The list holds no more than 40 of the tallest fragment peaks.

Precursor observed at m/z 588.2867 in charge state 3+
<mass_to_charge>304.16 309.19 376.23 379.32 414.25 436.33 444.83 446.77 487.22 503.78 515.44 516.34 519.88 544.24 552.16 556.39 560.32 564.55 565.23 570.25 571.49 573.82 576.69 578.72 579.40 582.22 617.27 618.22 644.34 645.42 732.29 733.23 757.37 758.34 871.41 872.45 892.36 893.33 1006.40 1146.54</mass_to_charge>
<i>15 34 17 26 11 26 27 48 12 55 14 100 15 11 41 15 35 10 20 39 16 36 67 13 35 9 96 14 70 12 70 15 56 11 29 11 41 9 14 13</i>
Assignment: (tmt)-IATELNC(cam)DPTDER
Confidence: almost certain, 99%
PTMs: a TMT 6/10/11-plex tag on the N-terminus and carbamidomethylation on C7; Formula: C69[13C]4H120N19[15N]O28S; Cleavages seen: 8 of 12
Ion assignments: [(304.16, "y2"), (309.19, "y5²⁺"), (379.32, "b5²⁺"), (414.25, "b2"), (436.33, "b6²⁺"), (446.77, "y7²⁺"), (503.78, "y8²⁺"), (515.44, "b3"), (516.34, "b7²⁺"), (560.32, "y9²⁺"), (573.82, "b8²⁺"), (582.22, "precursor-H2O³⁺"), (617.27, "y5"), (618.22, "y5 isotope"), (644.34, "b4"), (645.42, "b4 isotope"), (732.29, "y6"), (733.23, "y6 isotope"), (757.37, "b5"), (758.34, "b5 isotope"), (871.41, "b6"), (872.45, "b6 isotope"), (892.36, "y7"), (893.33, "y7 isotope"), (1006.40, "y8"), (1146.54, "b8")]

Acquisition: Biological source: Rattus norvegicus. Peptides were produced with trypsin as the protease. Fragmentation: CID; instrument: Orbitrap Fusion Lumos. Fragment masses are of low resolution, good to about 0.5 m/z.